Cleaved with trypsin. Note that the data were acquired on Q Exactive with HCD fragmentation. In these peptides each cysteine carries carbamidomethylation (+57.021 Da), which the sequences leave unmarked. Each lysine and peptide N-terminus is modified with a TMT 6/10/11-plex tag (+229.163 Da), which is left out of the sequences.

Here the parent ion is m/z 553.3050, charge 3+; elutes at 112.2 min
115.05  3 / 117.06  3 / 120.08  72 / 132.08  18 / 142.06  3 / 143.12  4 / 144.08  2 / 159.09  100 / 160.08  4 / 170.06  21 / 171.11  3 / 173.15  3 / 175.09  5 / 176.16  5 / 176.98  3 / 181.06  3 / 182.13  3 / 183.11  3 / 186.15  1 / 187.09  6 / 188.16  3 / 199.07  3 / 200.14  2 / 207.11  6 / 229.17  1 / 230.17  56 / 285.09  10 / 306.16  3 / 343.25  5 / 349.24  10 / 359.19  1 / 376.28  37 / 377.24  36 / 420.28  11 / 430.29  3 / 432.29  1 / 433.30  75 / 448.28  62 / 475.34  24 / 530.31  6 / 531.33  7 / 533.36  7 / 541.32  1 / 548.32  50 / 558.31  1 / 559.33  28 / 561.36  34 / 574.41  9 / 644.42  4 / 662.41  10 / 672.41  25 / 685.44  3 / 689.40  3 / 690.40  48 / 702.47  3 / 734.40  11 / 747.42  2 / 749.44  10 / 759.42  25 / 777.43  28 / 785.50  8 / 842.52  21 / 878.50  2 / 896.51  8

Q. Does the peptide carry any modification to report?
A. No modification to report.

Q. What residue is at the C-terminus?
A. Residue: lysine (K).

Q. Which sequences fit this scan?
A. FALESFWDGK
Match probability: 99%

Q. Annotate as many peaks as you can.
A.
- immonium W, 159.09
- y2, 433.30
- immonium F, 120.08
- b2, 448.28
- cleaved tag, 230.17
- y3, 548.32
- b4, 690.40
- y1, 376.28
- b1, 377.24
- b3, 561.36
- b5, 777.43
- b5-H2O, 759.42
- y4, 734.40
- a2, 420.28
- a4, 662.41
- a1, 349.24
- a5, 749.44
- a3, 533.36
- y3-H2O, 530.31
- y4-NH3^2, 359.19

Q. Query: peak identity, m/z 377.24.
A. m/z 377.24: b1, the first residue (F), charge 1+.